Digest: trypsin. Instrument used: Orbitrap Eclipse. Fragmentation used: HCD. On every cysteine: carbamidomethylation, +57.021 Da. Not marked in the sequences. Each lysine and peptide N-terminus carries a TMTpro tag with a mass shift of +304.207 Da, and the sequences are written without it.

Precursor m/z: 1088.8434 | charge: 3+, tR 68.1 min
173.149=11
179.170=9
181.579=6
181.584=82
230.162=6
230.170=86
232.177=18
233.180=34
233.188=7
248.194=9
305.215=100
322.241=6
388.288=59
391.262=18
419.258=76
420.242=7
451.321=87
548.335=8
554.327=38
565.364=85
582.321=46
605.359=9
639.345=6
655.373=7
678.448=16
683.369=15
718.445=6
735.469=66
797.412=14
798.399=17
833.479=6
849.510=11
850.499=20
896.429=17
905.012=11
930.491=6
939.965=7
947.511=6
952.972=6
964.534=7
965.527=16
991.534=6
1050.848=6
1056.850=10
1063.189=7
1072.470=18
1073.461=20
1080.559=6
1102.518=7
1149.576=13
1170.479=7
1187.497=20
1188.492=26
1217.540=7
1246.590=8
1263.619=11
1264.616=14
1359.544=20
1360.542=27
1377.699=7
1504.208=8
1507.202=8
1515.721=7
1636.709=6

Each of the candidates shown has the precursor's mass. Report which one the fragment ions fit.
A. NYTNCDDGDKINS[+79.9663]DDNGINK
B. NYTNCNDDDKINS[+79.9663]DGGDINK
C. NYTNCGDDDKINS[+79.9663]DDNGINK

Answer: A

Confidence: 99%
Matched peaks: 451.32 -> y1; 565.36 -> y2; 678.45 -> y3; 735.47 -> y4; 849.51 -> y5; 964.53 -> y6; 419.26 -> b1; 582.32 -> b2; 683.37 -> b3; 797.41 -> b4; 1072.47 -> b6; 1187.50 -> b7; 1359.54 -> b9; 896.43 -> b10 2+; 952.97 -> b11 2+; 548.34 -> y2-NH3; 718.45 -> y4-NH3; 947.51 -> y6-NH3; 1170.48 -> b7-NH3; 391.26 -> a1; 554.33 -> a2; 655.37 -> a3; 605.36 -> int. GDK; 305.22 -> whole tag; 1188.49 -> b7 M+1; 1360.54 -> b9 M+1